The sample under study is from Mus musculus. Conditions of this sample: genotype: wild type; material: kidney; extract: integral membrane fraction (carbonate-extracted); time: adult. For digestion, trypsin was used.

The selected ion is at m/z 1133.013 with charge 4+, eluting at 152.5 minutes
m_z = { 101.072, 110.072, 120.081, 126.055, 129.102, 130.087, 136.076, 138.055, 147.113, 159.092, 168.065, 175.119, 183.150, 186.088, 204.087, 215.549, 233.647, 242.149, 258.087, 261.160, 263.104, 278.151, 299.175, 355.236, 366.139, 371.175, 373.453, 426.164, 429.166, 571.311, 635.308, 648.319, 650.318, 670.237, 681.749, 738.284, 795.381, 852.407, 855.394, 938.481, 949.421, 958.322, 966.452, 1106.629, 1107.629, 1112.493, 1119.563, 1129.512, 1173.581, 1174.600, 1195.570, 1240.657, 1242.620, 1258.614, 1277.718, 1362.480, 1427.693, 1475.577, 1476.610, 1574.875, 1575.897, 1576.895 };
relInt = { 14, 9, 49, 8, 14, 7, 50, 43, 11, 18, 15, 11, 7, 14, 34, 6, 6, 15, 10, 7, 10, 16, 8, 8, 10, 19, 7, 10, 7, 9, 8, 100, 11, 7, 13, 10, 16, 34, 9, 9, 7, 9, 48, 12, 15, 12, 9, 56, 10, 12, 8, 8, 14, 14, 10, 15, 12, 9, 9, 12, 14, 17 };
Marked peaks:
147.113,y1 +K
278.151,y2 +M
648.319,y5 +PC(+57.02)I
795.381,y6 +F
852.407,y7 +G
966.452,y8 +N
1129.512,y9 +Y
1427.693,y12 +GQL
263.104,b2 +FD
426.164,b3 +Y
670.237,b5 +ED
958.322,b7 +C(+57.02)Q
1362.480,b10 +FQE
1475.577,b11 +L
129.102,y1-H2O
130.087,y1-NH3
949.421,y8-NH3
1112.493,y9-NH3
186.088,GQ internal
242.149,LQ internal
371.175,PC(+57.02)I internal
101.072,imm(Q)
110.072,imm(H)
120.081,imm(F)
136.076,imm(Y)
Putative peptide: FDYEDC(+57.02)QFQELLQLLDETMHLMGSSAGQLYNGFPC(+57.02)IMK 90%
Theoretical neutral mass: 4528.0194 Da
Explained intensity: 56%
Backbone bonds with an ion: 14 of 37
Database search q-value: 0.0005
Protein's organism: Mus musculus
Order not fixed by the main ion series: F1-D2, E4-D5, C6-Q7, F8-E10, L12-A26, G27-L29, P34-I36